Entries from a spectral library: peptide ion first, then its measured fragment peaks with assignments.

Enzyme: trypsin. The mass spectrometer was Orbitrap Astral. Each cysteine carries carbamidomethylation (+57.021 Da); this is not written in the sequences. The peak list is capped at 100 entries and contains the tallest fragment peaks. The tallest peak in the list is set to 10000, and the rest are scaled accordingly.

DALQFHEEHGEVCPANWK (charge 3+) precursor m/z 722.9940
mz=110.071 int=2788 <imm. H>, mz=129.102 int=2217 <y1-H2O>, mz=130.086 int=1287 <y1-NH3>, mz=131.118 int=1109,
mz=147.112 int=2106 <y1>, mz=159.077 int=10000 <a2>, mz=187.071 int=7998 <b2>, mz=242.149 int=2986 <int(LQ)>,
mz=267.108 int=1514 <int(HE)>, mz=272.159 int=1179 <a3>, mz=274.187 int=3228, mz=283.140 int=3071 <int(PAN)>,
mz=285.134 int=1486 <int(FH)>, mz=300.155 int=3147 <b3>, mz=317.181 int=1774, mz=333.191 int=3357 <y2>,
mz=396.150 int=1155 <int(HEE)>, mz=428.214 int=1215 <b4>, mz=430.207 int=1327 <y3-NH3>, mz=447.234 int=2771 <y3>,
mz=525.210 int=1091, mz=540.247 int=1202, mz=540.749 int=2996, mz=554.243 int=2051 <b9++>,
mz=554.747 int=2622 <b9++ isotope>, mz=599.278 int=2250 <y10++>, mz=615.323 int=5493 <y5>, mz=617.605 int=5356,
mz=618.269 int=2241, mz=647.277 int=2681 <b11++>, mz=649.626 int=1243, mz=649.960 int=2333,
mz=660.971 int=1755 <y16+++>, mz=696.811 int=1401 <b12++>, mz=728.318 int=2169 <y12++>, mz=731.321 int=1410,
mz=758.326 int=1129 <y6-NH3>, mz=775.354 int=3394 <y6>, mz=776.828 int=1205 <b13++>, mz=777.327 int=2615,
mz=796.847 int=3848 <y13++>, mz=797.348 int=5376 <y13++ isotope>, mz=860.872 int=1168 <b15++>, mz=870.380 int=6187 <y14++>,
mz=874.421 int=2235 <y7>, mz=918.396 int=1301, mz=925.405 int=2917 <y15-H2O++>, mz=925.899 int=4668 <y15-NH3++>,
mz=934.410 int=1987 <y15++>, mz=934.911 int=3445 <y15++ isotope>, mz=1060.486 int=3105 <y9>, mz=1198.549 int=1461
Conf.: 99%